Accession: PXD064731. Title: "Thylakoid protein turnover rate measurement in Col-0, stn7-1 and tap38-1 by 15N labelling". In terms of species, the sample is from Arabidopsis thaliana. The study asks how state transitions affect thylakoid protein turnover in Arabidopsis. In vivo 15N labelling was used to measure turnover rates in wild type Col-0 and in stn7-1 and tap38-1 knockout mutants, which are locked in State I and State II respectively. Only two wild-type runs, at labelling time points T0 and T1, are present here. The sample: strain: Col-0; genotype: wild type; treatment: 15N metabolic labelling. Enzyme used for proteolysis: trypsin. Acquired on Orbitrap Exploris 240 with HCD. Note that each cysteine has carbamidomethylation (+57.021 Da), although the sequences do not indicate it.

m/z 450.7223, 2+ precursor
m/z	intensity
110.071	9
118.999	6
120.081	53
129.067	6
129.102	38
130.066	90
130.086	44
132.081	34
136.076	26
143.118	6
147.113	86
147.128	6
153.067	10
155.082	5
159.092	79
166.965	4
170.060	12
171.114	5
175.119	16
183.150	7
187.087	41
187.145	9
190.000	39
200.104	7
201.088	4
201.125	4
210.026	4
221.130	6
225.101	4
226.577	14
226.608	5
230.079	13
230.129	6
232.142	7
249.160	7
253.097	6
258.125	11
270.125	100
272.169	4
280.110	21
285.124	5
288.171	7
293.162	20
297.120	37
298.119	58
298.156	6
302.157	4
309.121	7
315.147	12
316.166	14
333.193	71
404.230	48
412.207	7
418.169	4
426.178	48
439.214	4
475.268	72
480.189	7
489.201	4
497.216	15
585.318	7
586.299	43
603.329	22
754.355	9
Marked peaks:
- 147.113: y1
- 333.193: y2
- 404.230: y3
- 475.268: y4
- 603.329: y5
- 298.119: b2
- 426.178: b3
- 497.216: b4
- 129.102: y1-H2O
- 130.086: y1-NH3
- 316.166: y2-NH3
- 586.299: y5-NH3
- 280.110: b2-H2O
- 480.189: b4-NH3
- 270.125: a2
- 200.104: int QA
- 230.129: int AW-CO
- 258.125: int AW
- 315.147: int WQ
- 159.092: imm W
Ranking:
1) (-17.03)-QWQAAWK - very high, 99%
Calculated mass: 899.4290 Da
Precursor mass error: +1.2 ppm
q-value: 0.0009
Measured neutral mass: 899.430 Da
Residues whose order the peaks leave open: Q1-W2